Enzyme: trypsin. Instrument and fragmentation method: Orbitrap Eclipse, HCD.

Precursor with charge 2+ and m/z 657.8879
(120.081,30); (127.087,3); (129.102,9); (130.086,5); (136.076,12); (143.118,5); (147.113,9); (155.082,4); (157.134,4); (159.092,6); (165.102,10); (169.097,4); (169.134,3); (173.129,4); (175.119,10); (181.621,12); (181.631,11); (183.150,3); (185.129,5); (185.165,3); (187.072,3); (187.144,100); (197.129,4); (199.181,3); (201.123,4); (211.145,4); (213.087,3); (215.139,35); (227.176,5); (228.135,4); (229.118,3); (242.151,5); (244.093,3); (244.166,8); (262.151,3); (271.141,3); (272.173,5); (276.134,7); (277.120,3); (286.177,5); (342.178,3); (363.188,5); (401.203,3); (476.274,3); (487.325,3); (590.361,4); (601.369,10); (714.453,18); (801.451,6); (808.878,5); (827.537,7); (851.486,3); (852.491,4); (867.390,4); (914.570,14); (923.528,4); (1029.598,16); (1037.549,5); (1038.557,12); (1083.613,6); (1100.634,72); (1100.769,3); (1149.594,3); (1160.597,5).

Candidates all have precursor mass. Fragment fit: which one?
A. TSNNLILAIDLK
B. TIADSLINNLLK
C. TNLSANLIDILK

B, i.e. TIADSLINNLLK. Ion matches (b and y): 1 for A, 11 for B and 1 for C.

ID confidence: confident, 99%
Assigned peaks: y1 = 147.113 | y4 = 487.325 | y5 = 601.369 | y6 = 714.453 | y7 = 827.537 | y8 = 914.570 | y9 = 1029.598 | y10 = 1100.634 | b2 = 215.139 | b3 = 286.177 | b4 = 401.203 | y1-H2O = 129.102 | y1-NH3 = 130.086 | y10-NH3 = 1083.613 | b2-H2O = 197.129 | b10-NH3 = 1038.557 | a2 = 187.144 | internal IA-CO = 157.134 | internal SL-CO = 173.129 | internal IA = 185.129 | internal AD = 187.072 | internal LI-CO = 199.181 | internal SL = 201.123 | internal LI = 227.176 | internal IN = 228.135 | internal INN = 342.178